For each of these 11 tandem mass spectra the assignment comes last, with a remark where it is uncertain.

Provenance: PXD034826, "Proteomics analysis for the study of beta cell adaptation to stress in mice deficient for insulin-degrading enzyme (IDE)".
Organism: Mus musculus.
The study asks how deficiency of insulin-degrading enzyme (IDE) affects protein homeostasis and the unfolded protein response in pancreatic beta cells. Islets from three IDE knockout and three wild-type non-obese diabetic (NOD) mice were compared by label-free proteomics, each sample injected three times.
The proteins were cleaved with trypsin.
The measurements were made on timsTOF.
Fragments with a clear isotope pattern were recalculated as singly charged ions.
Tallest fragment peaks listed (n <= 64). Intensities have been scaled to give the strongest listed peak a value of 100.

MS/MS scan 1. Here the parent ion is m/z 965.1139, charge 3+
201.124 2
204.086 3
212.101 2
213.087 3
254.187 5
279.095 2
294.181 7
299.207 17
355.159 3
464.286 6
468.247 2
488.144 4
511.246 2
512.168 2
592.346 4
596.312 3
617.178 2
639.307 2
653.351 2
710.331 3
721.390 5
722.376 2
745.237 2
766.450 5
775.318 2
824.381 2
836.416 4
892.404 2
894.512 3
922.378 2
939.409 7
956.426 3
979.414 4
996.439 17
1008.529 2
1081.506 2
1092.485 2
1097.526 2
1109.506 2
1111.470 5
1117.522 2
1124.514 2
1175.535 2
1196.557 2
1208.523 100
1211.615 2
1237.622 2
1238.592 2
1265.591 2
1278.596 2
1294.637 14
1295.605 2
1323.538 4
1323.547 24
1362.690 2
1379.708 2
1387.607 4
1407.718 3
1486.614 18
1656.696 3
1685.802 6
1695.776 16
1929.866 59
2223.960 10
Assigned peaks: int DP (213.087); int YD (279.095); y2 (294.181); b2 (299.207); int PEGA (355.159); y4 (464.286); int PEGAI (468.247); int DPDC(+57.02) (488.144); y5 (592.346); b12-17(2+) (639.307); b6 (653.351); y6 (721.390); b7 (766.450); y7 (836.416); b8 (894.512); y8-17 (979.414); y8 (996.439); b9 (1008.529); y9 (1111.470); y10 (1208.523); b11 (1237.622); b12 (1294.637); y11 (1323.547); b13 (1407.718); y12 (1486.614); y14 (1656.696); b15 (1685.802); y19-17 (2223.960)
Match: (+57.02)-IKPEGAIQNNDGLYDPDC(+57.02)DEQGLFK (0.60); alternatively IK(+57.02)PEGAIQNNDGLYDPDC(+57.02)DEQGLFK (0.15)
Same sequence; the site is what is uncertain.

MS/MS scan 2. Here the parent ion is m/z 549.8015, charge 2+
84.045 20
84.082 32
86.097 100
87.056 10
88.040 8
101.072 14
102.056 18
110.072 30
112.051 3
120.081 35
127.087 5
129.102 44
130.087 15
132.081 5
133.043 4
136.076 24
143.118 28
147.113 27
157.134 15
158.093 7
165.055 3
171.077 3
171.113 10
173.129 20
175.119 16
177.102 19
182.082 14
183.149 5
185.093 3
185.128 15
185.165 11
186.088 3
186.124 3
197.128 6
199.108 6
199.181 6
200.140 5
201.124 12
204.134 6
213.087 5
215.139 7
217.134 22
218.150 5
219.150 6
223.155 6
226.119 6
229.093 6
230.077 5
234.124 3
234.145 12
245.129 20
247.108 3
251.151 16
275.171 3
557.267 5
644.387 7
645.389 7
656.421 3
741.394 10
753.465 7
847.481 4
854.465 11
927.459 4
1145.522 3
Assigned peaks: imm(K-17) (84.082); imm(L/I) (86.097); imm(D) (88.040); imm(H) (110.072); imm(F) (120.081); y1-18 (129.102); y1-17 (130.087); y1 (147.113); a2 (217.134); y2 (234.145); b2 (245.129); y5 (557.267); y7 (741.394); y8 (854.465)
Match: PFIAIHADSK (0.98)
Intensity explained: 47%
Bonds covered: 5 of 9

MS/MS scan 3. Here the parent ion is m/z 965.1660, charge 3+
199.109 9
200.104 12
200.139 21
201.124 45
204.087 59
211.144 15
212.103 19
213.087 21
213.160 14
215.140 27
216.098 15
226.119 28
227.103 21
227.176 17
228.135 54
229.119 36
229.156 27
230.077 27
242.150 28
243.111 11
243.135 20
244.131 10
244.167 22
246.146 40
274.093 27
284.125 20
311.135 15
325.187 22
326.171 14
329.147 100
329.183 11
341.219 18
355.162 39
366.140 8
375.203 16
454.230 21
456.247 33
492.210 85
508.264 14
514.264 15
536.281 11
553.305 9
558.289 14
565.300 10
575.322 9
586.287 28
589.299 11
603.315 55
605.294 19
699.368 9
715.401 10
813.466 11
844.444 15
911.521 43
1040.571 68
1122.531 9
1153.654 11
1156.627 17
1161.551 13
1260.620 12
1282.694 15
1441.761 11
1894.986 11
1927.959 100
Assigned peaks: none made
Match: unidentified

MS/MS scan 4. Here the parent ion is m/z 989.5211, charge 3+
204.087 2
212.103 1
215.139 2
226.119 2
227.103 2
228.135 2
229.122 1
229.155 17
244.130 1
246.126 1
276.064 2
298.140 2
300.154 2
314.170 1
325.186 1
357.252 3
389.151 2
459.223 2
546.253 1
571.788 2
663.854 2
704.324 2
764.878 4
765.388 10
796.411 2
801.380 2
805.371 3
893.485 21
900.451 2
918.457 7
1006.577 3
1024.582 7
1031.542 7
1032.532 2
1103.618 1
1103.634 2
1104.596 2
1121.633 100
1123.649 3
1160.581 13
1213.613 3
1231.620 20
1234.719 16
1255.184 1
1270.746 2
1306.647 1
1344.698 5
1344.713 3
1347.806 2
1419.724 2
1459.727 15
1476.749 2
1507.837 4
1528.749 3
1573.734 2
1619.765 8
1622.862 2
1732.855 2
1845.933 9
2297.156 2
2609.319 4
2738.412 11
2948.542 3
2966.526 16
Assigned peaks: int TL (215.139); b2-18 (226.119); b2-17 (227.103); y2 (229.155); b2 (244.130); int DC(+57.02) (276.064); int ALD (300.154); int LEA (314.170); y3 (357.252); int LDC(+57.02) (389.151); b5 (459.223); b6 (546.253); b12-18(2+) (571.788); b14-18(2+) (663.854); b8 (704.324); b16-18(2+) (801.380); b9 (805.371); b10-18 (900.451); b10 (918.457); y9-18 (1006.577); y9 (1024.582); b11 (1031.542); y10-18 (1103.618); y10 (1121.633); b12 (1160.581); b13-18 (1213.613); b13 (1231.620); y11 (1234.719); b14 (1344.698); y12 (1347.806); y27(2+) (1419.724); b15 (1459.727); y13 (1507.837); b16 (1619.765); y14 (1622.862); b17 (1732.855); b18 (1845.933); b26 (2738.412)
Match: KDGSASGTTLLEALDC(+57.02)ILPPTRPTDKPL (0.99)
Intensity explained: 75%
Bonds covered: 18 of 27
Taxon: Mus musculus

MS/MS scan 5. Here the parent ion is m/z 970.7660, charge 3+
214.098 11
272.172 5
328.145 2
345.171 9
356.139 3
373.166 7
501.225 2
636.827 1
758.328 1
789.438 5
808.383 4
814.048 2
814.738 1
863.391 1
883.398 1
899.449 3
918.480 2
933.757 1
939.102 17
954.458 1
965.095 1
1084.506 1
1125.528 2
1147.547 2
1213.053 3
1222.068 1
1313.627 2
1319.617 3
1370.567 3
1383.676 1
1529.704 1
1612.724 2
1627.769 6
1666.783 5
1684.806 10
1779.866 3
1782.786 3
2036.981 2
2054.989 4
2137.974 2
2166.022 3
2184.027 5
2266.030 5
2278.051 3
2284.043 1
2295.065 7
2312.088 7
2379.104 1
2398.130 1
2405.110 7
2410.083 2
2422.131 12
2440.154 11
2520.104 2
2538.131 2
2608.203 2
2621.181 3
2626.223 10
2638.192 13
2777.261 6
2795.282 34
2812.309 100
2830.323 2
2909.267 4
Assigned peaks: a2 (345.171); b2 (373.166); b3 (501.225); y10-98(2+) (636.827); b5 (758.328); y6 (789.438); y13(2+) (863.391); b14-98(2+) (883.398); y15-98(2+) (899.449); y7 (918.480); prec-17(3+) (965.095); y21-98(2+) (1313.627); y14-98 (1684.806); y14 (1782.786); y17-98 (2054.989); y18-98 (2184.027); y19-98 (2312.088); y19 (2410.083); y20-98 (2440.154); y20-18 (2520.104); y20 (2538.131); y21-98 (2626.223); b21-98 (2638.192)
Match: WWQQEEQLGPEES(+79.97)REEVRFPDR (0.95)
Intensity explained: 27%
Bonds covered: 7 of 21
Taxon: Mus musculus

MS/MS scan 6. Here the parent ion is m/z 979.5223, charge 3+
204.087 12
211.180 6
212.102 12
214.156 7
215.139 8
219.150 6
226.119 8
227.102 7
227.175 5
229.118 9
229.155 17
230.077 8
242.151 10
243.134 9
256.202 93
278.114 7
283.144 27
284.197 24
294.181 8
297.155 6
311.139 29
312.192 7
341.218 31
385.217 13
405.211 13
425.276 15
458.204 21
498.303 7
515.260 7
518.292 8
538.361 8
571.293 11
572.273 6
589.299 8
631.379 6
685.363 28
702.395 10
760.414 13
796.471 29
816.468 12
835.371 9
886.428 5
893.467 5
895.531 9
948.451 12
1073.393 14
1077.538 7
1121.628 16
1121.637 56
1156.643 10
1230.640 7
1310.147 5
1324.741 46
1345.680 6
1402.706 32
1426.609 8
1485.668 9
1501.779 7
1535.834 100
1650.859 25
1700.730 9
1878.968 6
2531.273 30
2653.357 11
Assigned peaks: int PN (212.102); int LE-28 (215.139); int LL (227.175); int EV (229.118); int AGI (242.151); int LE (243.134); a2 (256.202); b2 (284.197); b3 (341.218); y3 (385.217); y4 (498.303); b7-18 (685.363); y8 (796.471); b8 (816.468); y9 (895.531); y11 (1156.643); y13 (1324.741); y15 (1535.834); y16 (1650.859); y18 (1878.968); y26 (2653.357)
Match: (+57.02)-IIGFGSALLEEVDPNPANFVGAGIIHTK (0.35)

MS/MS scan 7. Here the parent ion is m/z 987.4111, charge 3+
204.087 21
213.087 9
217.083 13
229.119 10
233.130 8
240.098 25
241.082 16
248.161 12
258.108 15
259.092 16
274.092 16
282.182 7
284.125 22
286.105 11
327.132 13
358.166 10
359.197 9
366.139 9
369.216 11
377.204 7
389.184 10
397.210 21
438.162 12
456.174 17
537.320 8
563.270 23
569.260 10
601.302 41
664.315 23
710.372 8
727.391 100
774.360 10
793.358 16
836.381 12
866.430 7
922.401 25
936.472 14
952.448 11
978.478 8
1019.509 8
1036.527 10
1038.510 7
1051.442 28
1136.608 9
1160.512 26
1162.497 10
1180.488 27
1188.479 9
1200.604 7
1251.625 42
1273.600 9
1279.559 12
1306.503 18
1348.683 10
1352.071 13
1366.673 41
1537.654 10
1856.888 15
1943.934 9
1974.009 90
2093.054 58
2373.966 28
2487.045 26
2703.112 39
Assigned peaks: b2-18 (240.098); b2-17 (241.082); y2 (248.161); b2 (258.108); b3-18 (327.132); y3-18 (359.197); y3 (377.204); b4-18 (456.174); y5 (563.270); b5-18 (569.260); y6 (664.315); y7 (793.358); y8 (922.401); y9 (1051.442); y10 (1180.488); y11 (1279.559); b11-18 (1306.503); y23(2+) (1352.071); y13 (1537.654); y20 (2373.966); y21 (2487.045); y23 (2703.112)
Match: EQSELDQDLEDVEEVEEEETGEETK with a sodium ion in place of a proton (+21.982 Da) (unlocalised) (0.90)
Taxon: Mus musculus

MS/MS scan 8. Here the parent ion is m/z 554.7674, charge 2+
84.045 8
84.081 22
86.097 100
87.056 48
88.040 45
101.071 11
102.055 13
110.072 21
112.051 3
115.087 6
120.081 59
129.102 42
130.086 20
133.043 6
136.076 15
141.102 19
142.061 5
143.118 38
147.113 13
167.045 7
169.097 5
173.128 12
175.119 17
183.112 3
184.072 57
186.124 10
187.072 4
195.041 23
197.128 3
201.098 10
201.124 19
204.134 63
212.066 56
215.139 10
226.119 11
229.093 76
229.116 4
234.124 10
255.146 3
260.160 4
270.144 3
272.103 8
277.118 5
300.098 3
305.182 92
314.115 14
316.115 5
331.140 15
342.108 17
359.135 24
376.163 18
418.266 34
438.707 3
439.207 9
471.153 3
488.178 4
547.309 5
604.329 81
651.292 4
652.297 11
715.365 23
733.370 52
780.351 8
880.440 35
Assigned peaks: none made
Match: none found

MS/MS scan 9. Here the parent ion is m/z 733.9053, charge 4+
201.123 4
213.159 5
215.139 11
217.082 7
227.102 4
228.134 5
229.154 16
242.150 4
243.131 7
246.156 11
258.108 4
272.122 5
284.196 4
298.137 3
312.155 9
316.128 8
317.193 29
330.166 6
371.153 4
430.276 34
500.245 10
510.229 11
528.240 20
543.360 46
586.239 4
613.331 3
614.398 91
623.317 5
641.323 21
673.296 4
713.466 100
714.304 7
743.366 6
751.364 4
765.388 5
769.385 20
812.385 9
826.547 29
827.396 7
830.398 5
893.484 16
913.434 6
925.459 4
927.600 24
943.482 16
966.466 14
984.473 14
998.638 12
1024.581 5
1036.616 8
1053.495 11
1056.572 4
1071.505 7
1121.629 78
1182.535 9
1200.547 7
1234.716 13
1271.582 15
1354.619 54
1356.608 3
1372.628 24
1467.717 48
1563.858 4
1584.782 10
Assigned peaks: y2 (229.154); b3-17 (298.137); int LDT-18 (312.155); int LDT (330.166); b5 (500.245); b8 (743.366); b9-18 (812.385); b9 (830.398); b10 (943.482); y9 (1024.581); b11 (1056.572); y10 (1121.629); y11 (1234.716); b15-17 (1467.717); y14 (1563.858)
Match: KEGNASGVSLLEALDTILPPTRPTDKPL (0.90)
Intensity explained: 23%
Bonds covered: 10 of 27
Taxon: Mus musculus

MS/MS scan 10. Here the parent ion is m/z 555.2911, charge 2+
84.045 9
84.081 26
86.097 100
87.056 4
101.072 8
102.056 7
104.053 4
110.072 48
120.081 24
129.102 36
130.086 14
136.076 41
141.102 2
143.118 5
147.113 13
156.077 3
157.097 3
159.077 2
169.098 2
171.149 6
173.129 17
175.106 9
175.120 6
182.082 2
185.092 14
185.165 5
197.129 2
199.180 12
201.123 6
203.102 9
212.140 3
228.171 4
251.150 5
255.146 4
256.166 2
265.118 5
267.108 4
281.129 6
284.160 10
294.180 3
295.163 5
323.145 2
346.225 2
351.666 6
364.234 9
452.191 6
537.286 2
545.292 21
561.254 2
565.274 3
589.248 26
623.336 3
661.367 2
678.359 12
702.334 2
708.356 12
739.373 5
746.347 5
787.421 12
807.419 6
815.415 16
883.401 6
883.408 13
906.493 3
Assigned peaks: imm(E-18) (84.045); imm(L/I) (86.097); imm(E) (102.056); imm(H) (110.072); imm(Y) (136.076); y1 (182.082); a2 (199.180); y2 (295.163); int GGAH (323.145); b3-18 (346.225); b3 (364.234); b7 (678.359); y7 (746.347); a8 (787.421); b8 (815.415); y8 (883.408)
Match: LIHEGGAHIY (0.50)

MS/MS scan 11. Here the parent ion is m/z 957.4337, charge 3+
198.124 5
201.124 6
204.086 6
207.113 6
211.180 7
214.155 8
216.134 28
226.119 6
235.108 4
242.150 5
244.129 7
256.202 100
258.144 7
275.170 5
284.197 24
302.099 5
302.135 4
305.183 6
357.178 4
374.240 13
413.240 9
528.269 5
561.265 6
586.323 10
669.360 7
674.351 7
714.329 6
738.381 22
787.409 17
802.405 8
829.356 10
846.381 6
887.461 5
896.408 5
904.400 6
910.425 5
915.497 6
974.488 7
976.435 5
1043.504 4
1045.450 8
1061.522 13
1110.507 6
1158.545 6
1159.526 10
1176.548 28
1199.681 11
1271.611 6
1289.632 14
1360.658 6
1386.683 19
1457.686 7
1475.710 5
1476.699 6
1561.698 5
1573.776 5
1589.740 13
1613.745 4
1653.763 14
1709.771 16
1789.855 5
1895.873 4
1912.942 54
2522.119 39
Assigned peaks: y9-18(2+) (528.269); y4 (561.265); y5 (674.351); y6 (802.405); y16(2+) (896.408); y7 (915.497); y11-18 (1271.611); y11 (1289.632); y12 (1386.683)
Match: YEQTVQ(+0.98)ELSSAC(+57.02)SPDTSALQLEQER (0.50); alternatively YEQ(+0.98)TVQELSSAC(+57.02)SPDTSALQLEQER (0.25); alternatively YEQTVQELSSAC(+57.02)SPDTSALQLEQER at M+1 (0.10)
A deamidated peptide is hard to tell from a heavier isotope of the unmodified one.
Taxon: Mus musculus